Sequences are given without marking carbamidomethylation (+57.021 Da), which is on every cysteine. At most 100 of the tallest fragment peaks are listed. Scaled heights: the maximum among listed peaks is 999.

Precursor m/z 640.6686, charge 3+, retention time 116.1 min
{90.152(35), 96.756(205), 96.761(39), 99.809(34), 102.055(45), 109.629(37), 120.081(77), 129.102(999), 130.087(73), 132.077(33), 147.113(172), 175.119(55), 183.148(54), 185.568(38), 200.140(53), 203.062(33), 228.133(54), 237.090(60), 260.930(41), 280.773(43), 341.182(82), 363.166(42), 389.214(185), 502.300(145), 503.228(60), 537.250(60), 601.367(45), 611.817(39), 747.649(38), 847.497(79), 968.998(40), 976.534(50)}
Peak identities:
147.11 → y1 +K
389.21 → y3 +NQ
502.30 → y4 +I
601.37 → y5 +V
847.50 → y7 +FV
503.23 → b4
537.25 → b9(2+)
129.10 → y1-H2O
130.09 → y1-NH3
341.18 → internal PDK
102.06 → imm. E
120.08 → imm. F
Rank 1: KVCDTPDKEFVVINQK
Match probability: 90%
Close rivals: none in contention
PTMs: only the fixed ones
Elemental formula: C84H138N22O27S
Calculated mass: 1918.9822 Da
Mass error: +0.9 ppm
Backbone bonds with an ion: 6 of 15
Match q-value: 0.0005
Source protein: T-complex protein 1 subunit zeta (TRIADDRAFT_38421, B3SAN6)
Neutral mass: 1918.984 Da

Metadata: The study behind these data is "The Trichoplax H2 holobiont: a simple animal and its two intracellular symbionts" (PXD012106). Species: Trichoplax sp. H2. The sample: material: whole animals. The peptides result from digestion with trypsin. Spectra from Q Exactive, fragmentation method HCD.